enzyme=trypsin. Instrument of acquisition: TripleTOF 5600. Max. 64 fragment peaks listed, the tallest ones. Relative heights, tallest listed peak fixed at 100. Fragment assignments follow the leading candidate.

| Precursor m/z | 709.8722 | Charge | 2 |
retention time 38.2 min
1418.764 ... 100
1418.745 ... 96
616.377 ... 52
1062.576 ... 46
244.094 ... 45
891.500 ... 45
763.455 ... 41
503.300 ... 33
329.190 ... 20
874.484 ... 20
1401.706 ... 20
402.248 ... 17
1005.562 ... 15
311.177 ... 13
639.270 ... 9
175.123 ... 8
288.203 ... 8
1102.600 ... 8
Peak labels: 288.203 is y2 +IR, 402.248 is y3 +N, 503.300 is y4 +T, 616.377 is y5 +L, 763.455 is y6 +F, 891.500 is y7 +Q, 1005.562 is y8 +N, 1062.576 is y9 +G, 244.094 is b3 +GEG, 874.484 is y7-17, 639.270 is b7-17, 1418.745 is prec
Candidate: GEGLGNQFLTNIR
Confidence: very high, 99%
Close rivals: n/a
Theoretical neutral mass: 1417.7314 Da
Matched intensity: 71%
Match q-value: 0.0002
Source protein: Ribosome-binding ATPase YchF (ychF, P0ABU3)
Residues: 83-95
Residues whose order the peaks leave open: G1-G3, I12-R13